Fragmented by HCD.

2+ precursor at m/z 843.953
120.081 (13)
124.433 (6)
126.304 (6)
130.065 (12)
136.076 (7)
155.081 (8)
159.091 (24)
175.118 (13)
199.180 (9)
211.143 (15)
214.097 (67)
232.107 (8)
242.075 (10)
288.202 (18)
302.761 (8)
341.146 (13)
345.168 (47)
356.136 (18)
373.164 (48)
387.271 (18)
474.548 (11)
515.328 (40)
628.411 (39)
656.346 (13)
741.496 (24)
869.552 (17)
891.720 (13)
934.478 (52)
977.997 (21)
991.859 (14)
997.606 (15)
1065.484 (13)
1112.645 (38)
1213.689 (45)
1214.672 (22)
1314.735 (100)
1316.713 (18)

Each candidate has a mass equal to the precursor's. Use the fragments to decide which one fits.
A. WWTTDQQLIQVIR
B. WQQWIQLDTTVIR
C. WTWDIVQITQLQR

Select A (WWTTDQQLIQVIR). Looking at matched b and y ions, we get 12 for A, 3 for B and 2 for C.

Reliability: very strong, 99%
Interpreted peaks: 159.091 (imm(W)), 175.118 (y1), 288.202 (y2), 345.168 (a2), 373.164 (b2), 387.271 (y3), 515.328 (y4), 628.411 (y5), 741.496 (y6), 869.552 (y7), 997.606 (y8), 1112.645 (y9), 1213.689 (y10), 1314.735 (y11)